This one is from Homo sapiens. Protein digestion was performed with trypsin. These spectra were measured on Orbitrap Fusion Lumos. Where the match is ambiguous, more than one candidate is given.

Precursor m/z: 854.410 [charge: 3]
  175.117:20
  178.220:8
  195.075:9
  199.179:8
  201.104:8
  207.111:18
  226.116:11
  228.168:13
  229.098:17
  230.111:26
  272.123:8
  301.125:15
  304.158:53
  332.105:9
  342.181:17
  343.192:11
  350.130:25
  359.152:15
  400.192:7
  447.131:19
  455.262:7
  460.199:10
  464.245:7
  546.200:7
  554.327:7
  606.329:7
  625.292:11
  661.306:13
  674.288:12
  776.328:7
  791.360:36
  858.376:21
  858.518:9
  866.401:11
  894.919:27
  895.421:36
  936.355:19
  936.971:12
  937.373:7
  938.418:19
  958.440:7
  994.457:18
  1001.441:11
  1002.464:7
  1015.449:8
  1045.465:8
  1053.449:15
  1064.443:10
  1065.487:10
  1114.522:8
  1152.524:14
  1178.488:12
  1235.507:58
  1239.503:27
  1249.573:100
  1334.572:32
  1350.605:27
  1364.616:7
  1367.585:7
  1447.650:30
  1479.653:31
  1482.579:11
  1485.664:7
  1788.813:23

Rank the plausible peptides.
* VKDTDDVPMILVGNKC(cam)DLEDER (prob. 99%)

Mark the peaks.
m/z 175.12: y(1)
m/z 228.17: b(2)
m/z 304.16: y(2)
m/z 343.19: b(3)
m/z 661.31: y(5)
m/z 674.29: b(6)
m/z 776.33: y(6)
m/z 894.92: y(15)^2+
m/z 895.42: y(15)^2+ iso1
m/z 936.36: y(7)
m/z 1001.44: b(9)
m/z 1064.44: y(8)
m/z 1114.52: b(10)
m/z 1178.49: y(9)
m/z 1235.51: y(10)
m/z 1334.57: y(11)
m/z 1447.65: y(12)
m/z 1788.81: y(15)
Probably mixed in: TQETPSAQMEGFLNR (2+, m/z 854.90): b(2) 230.11, b(3) 359.15, b(4) 460.20, y(5) 606.33, y(7) 866.40, y(8) 994.46, y(10) 1152.52, y(11) 1249.57